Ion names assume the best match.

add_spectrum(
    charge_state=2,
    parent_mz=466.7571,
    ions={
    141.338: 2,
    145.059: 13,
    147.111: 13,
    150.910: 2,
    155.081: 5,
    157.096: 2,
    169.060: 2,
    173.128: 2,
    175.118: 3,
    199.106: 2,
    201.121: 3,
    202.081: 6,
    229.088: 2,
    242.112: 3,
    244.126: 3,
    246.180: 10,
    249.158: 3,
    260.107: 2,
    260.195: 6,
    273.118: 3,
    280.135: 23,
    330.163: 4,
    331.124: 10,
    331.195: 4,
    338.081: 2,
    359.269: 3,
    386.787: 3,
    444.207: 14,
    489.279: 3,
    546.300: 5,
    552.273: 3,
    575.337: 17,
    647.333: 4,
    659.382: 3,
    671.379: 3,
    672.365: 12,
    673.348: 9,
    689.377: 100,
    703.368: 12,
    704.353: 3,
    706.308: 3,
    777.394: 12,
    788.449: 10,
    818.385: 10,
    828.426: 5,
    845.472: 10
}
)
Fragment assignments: 145.06: b2; 147.11: y1; 157.10: GV internal; 202.08: NS internal; 244.13: b3; 246.18: y2; 330.16: SEL internal; 331.12: NSE internal; 359.27: y3; 444.21: NSEL internal; 575.34: y5; 671.38: y6-H2O; 672.37: y6-NH3; 689.38: y6; 788.45: y7; 828.43: y8-NH3; 845.47: y8
Candidate: SGVNSELVK, 99%
Mods: none
Elemental formula: C39H69N11O15
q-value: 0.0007
Taxon: Homo sapiens
Precursor neutral mass: 931.500 Da
Order taken from the database: S5-E6

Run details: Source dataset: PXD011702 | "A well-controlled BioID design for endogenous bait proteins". Sample species: Homo sapiens. Conditions of this sample: strain: HCT116; material: cells; treatment: doxorubicin and biotin; dose: doxorubicin 1 µM; biotin 50 µM; time: 24 h; medium: McCoy's 5A with dialyzed FBS; extract: streptavidin enrichment of biotinylated proteins. Enzyme: trypsin. Acquisition was done on Q Exactive. Fragments with a clear isotope pattern were recalculated as singly charged ions.